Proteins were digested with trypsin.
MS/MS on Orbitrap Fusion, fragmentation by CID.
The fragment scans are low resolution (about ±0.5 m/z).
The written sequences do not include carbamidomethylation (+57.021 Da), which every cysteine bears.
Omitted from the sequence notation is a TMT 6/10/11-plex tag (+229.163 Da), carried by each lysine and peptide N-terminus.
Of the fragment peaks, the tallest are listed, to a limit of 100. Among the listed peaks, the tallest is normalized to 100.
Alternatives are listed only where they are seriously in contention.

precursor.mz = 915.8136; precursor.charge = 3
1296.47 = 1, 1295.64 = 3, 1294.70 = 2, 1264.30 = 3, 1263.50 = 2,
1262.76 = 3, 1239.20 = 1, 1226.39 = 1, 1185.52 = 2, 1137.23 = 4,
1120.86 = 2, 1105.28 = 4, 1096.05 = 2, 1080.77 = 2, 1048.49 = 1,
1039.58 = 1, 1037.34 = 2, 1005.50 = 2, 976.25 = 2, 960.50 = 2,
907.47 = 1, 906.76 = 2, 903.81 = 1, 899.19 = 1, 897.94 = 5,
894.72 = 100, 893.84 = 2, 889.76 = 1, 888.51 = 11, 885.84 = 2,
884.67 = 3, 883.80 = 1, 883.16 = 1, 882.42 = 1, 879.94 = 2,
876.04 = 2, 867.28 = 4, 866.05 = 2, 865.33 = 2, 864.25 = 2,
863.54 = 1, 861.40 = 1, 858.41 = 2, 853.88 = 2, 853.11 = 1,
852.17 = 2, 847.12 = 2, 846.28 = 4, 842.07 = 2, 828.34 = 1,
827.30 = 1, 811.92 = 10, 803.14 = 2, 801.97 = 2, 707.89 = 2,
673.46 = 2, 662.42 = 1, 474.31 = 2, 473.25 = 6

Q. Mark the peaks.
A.
y2: 473.25
y14++: 960.50
y17++: 1120.86
b15++: 1037.34
b17++: 1137.23
b11-H2O++: 811.92
y2 isotope: 474.31

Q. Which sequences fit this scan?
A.
#1 M[Oxidation]ESSFGSPSKQESSESLPK (confidence 99%)

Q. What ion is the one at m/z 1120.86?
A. m/z 1120.86 is identified as y17++, representing the last 17 residues (SSFGSPSKQESSESLPK), charge 2+.

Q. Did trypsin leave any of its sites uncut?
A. 1, C-terminal to K10.